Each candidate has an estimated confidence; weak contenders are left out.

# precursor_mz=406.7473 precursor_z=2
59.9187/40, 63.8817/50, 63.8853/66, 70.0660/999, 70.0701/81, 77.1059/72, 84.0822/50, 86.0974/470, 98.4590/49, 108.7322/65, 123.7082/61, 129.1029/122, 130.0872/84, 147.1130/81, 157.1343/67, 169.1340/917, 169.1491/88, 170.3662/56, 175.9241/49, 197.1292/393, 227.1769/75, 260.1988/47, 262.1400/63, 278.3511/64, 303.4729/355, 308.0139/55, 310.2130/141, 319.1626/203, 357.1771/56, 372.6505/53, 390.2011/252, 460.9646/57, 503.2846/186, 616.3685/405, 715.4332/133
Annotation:
m/z 70.0660: imm P
m/z 169.1340: a(2)
m/z 86.0974: imm L/I
m/z 616.3685: y(6)
m/z 197.1292: b(2)
m/z 390.2011: y(4)
m/z 319.1626: y(3)
m/z 503.2846: y(5)
m/z 310.2130: b(3)
m/z 715.4332: y(7)
m/z 129.1029: y(1)-H2O
m/z 130.0872: y(1)-NH3
m/z 147.1130: y(1)
m/z 227.1769: internal LL
m/z 262.1400: y(2)
m/z 357.1771: internal LAGD
m/z 84.0822: imm K-NH3
Likeliest peptide: PVLLAGDK
Confidence: 99%
Runners-up: none found
Monoisotopic mass: 811.4804 Da; Mass error: -0.4 ppm; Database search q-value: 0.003; Order not shown by the fragments: none

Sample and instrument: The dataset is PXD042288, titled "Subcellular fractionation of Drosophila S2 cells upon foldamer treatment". The material is from Drosophila melanogaster. Sample conditions: material: cultured cells; medium: Schneider's Drosophila medium; time: 48 h. Peptides were produced with trypsin as the protease. The instrument in this experiment was Q Exactive HF; ions were fragmented by HCD.